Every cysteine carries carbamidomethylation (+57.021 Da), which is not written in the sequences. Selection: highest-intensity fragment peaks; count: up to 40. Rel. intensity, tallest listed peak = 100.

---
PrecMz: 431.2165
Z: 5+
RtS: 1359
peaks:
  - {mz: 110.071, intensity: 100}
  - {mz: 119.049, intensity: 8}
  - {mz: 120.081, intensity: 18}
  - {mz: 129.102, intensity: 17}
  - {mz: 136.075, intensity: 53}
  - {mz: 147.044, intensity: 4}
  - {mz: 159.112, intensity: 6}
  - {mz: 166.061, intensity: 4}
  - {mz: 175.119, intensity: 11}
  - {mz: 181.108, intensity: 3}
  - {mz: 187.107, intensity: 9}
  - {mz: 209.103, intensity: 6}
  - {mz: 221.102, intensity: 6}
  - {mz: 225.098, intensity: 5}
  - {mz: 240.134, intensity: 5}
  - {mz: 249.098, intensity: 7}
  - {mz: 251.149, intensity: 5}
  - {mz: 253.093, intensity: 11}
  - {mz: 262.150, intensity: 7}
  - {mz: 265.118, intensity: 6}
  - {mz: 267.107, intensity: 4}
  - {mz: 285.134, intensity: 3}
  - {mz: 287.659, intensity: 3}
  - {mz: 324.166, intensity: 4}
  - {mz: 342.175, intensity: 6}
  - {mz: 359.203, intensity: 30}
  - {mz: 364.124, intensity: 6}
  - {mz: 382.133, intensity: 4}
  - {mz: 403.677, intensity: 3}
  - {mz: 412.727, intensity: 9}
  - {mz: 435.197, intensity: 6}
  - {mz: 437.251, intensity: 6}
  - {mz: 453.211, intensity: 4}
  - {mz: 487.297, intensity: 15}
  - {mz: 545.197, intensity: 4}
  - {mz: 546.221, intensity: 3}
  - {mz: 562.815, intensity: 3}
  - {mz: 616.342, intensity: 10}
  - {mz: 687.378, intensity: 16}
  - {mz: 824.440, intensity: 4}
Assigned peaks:
110.071: imm H
136.075: imm Y
359.203: y3
120.081: imm F
687.378: y6
487.297: y4
175.119: y1
253.093: int HD
616.342: y5
412.727: y7++
187.107: int SV
249.098: int EH-H2O
262.150: y2
364.124: int EHD-H2O
342.175: y3-NH3
437.251: int HSVL
265.118: a2
159.112: int SV-CO
209.103: int HA
225.098: int HS
251.149: int LH
824.440: y7
324.166: int HSV
545.197: b4
382.133: int EHD
267.107: int EH
453.211: int HDVT
181.108: int HA-CO
285.134: int FH
Possible peptides:
* YEHDVTFHSVLHAEKPSR - 90%
Theoretical neutral mass: 2151.0498 Da
Backbone bonds with an ion: 8 of 17
Order not shown by the fragments: Y1-D4, V5-L11

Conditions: Sample details: run type: standard. Ion dissociation was performed by HCD. Sample: chemically synthesised peptides.